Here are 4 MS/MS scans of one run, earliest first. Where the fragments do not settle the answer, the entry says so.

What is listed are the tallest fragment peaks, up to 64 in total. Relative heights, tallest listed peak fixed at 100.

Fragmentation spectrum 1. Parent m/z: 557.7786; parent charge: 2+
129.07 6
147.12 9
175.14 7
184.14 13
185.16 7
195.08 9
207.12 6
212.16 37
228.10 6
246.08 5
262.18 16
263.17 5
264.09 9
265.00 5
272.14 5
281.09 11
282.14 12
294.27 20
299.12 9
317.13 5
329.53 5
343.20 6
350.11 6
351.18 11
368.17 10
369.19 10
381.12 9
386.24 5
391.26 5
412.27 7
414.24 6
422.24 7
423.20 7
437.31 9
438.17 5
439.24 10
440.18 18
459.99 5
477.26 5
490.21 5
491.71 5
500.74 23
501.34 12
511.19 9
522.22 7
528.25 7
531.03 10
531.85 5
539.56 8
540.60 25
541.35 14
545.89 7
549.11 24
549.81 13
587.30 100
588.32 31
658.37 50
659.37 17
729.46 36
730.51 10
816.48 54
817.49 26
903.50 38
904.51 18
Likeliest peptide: NPSSAAPVQ(deam)SR [98%]
Precursor mass error: +1.1 ppm | From protein: Protein transport protein Sec16A (SEC16A, O15027)
Marked peaks: 175.14 -> y1+ | 184.14 -> a2+ | 195.08 -> b2-NH3+ | 212.16 -> b2+ | 262.18 -> y2+ | 281.09 -> b3-H2O+ | 282.14 -> b3-NH3+ | 294.27 -> y5++ | 299.12 -> b3+ | 368.17 -> b4-H2O+ | 369.19 -> b4-NH3+ | 386.24 -> b4+ | 391.26 -> y3+ | 439.24 -> b5-H2O+ | 440.18 -> b5-NH3+ | 490.21 -> y4+ | 500.74 -> y10++ | 511.19 -> b6-NH3+ | 528.25 -> b6+ | 549.11 -> precursor-H2O++ | 587.30 -> y5+ | 588.32 -> y5+ M+1 | 658.37 -> y6+ | 659.37 -> y6+ M+1 | 729.46 -> y7+ | 730.51 -> y7+ M+1 | 816.48 -> y8+ | 817.49 -> y8+ M+1 | 903.50 -> y9+ | 904.51 -> y9+ M+1

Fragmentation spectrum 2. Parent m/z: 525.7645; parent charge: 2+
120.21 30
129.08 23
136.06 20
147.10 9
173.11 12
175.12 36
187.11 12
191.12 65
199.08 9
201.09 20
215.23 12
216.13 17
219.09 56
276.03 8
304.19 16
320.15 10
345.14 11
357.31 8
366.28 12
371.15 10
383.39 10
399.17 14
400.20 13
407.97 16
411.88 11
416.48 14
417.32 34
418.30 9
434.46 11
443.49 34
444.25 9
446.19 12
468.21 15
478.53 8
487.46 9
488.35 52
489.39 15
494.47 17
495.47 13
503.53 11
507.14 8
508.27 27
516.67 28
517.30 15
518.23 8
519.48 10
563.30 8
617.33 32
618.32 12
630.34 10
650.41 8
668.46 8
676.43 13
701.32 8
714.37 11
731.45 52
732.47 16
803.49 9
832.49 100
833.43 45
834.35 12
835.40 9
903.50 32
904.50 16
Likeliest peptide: FATNEAIQ(deam)R [99%]
Precursor mass error: +0.3 ppm | From protein: Protein transport protein Sec16A (SEC16A, O15027)
Marked peaks: 175.12 -> y1+ | 191.12 -> a2+ | 201.09 -> b2-H2O+ | 219.09 -> b2+ | 304.19 -> y2+ | 320.15 -> b3+ | 357.31 -> y6-H2O++ | 366.28 -> y6++ | 417.32 -> y3+ | 418.30 -> y3+ M+1 | 488.35 -> y4+ | 489.39 -> y4+ M+1 | 563.30 -> b5+ | 617.33 -> y5+ | 618.32 -> y5+ M+1 | 714.37 -> y6-NH3+ | 731.45 -> y6+ | 732.47 -> y6+ M+1 | 832.49 -> y7+ | 833.43 -> y7+ M+1 | 903.50 -> y8+ | 904.50 -> y8+ M+1

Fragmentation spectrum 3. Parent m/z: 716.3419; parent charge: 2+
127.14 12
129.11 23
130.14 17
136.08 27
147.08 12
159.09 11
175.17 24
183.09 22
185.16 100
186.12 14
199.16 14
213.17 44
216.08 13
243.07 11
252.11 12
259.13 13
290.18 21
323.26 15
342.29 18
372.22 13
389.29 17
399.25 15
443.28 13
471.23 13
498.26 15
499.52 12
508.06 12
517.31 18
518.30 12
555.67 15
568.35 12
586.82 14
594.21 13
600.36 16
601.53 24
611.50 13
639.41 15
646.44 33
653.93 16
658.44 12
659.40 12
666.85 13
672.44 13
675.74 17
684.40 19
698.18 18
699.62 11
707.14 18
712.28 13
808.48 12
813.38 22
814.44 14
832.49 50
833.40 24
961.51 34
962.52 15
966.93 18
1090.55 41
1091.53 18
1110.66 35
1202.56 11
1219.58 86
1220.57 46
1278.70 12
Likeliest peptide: VIEEEWQQ(deam)VDR [55%]; or VIEEEWQ(deam)QVDR [40%]
From protein: Lamina-associated polypeptide 2, isoform alpha (TMPO, P42166)
Marked peaks for the first candidate: 159.09 -> immonium W | 175.17 -> y1+ | 185.16 -> a2+ | 213.17 -> b2+ | 290.18 -> y2+ | 342.29 -> b3+ | 372.22 -> y3-NH3+ | 389.29 -> y3+ | 443.28 -> a4+ | 471.23 -> b4+ | 518.30 -> y4+ | 600.36 -> b5+ | 646.44 -> y5+ | 666.85 -> y10++ | 832.49 -> y6+ | 833.40 -> y6+ M+1 | 961.51 -> y7+ | 962.52 -> y7+ M+1 | 1090.55 -> y8+ | 1091.53 -> y8+ M+1 | 1202.56 -> y9-NH3+ | 1219.58 -> y9+ | 1220.57 -> y9+ M+1

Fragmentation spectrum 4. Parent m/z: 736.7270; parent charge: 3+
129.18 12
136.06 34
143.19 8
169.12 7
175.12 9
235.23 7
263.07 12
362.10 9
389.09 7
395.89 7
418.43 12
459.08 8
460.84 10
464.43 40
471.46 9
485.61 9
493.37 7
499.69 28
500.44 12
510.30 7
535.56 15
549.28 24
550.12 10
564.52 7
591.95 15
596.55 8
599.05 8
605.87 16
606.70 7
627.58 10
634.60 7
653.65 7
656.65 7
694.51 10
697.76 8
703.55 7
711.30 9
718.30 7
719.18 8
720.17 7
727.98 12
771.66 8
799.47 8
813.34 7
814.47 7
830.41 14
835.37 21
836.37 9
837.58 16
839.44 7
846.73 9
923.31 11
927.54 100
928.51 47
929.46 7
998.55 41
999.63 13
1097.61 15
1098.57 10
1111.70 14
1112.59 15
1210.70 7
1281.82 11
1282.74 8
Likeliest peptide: EPYERDHAVVVGVYRPPPK [35%]
Marked peaks: 129.18 -> y1-H2O+ | 136.06 -> immonium Y | 395.89 -> b6++ | 464.43 -> b7++ | 499.69 -> b8++ | 549.28 -> b9++ | 599.05 -> b10++ | 605.87 -> y11++ | 927.54 -> b7+ | 928.51 -> b7+ M+1 | 998.55 -> b8+ | 999.63 -> b8+ M+1 | 1097.61 -> b9+ | 1098.57 -> b9+ M+1 | 1111.70 -> y10+ | 1210.70 -> y11+ | 1281.82 -> y12+ | 1282.74 -> y12+ M+1

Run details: The origin of the sample is Homo sapiens. Conditions of this sample: material: cells; treatment: mock; extract: anti-V5 immunoprecipitation, in-gel tryptic digest; method: nanoLC-MS/MS, Orbitrap Fusion. Peptides were generated by digestion with trypsin. Fragmentation method: HCD. The fragment scans are low resolution (about ±0.5 m/z).